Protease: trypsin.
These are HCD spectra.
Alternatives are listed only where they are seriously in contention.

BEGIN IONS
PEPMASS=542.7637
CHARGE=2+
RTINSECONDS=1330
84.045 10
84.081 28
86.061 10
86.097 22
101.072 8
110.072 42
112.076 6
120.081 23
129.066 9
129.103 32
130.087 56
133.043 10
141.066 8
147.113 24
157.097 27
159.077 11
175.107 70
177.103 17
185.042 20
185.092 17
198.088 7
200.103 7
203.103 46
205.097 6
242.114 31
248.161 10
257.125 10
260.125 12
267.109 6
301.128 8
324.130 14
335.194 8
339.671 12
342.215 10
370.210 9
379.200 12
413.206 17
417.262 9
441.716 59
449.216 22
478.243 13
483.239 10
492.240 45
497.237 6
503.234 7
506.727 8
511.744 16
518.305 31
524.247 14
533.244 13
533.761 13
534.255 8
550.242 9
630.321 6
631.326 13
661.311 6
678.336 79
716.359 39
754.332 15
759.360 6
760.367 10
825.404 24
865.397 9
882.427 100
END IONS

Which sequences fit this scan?
#1 TTGFC[+57.0215]TNRK (near certain)

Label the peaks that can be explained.
immonium K-NH3 (84.08); immonium F (120.08); y1-H2O (129.10); y1-NH3 (130.09); immonium C(cam) (133.04); internal TG-H2O (141.07); y1 (147.11); internal TG (159.08); a2 (175.11); internal GF-CO (177.10); b2-H2O (185.09); b2 (203.10); internal GF (205.10); b3-H2O (242.11); b3 (260.13); y5(2+) (339.67); y6(2+) (413.21); y7(2+) (441.72); y8-H2O(2+) (483.24); y8(2+) (492.24); y4 (518.31); parent-H2O(2+) (533.76); parent-NH3(2+) (534.26); y5-NH3 (661.31); y5 (678.34); y6 (825.40); y7-NH3 (865.40); y7 (882.43)

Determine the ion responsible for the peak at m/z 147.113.
m/z 147.113, ion y1, the last residue (K), charge 1+.

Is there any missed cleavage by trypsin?
Missed after R8; count 1.

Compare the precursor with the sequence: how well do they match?
Computed m/z 542.7638, giving -0.3 ppm error.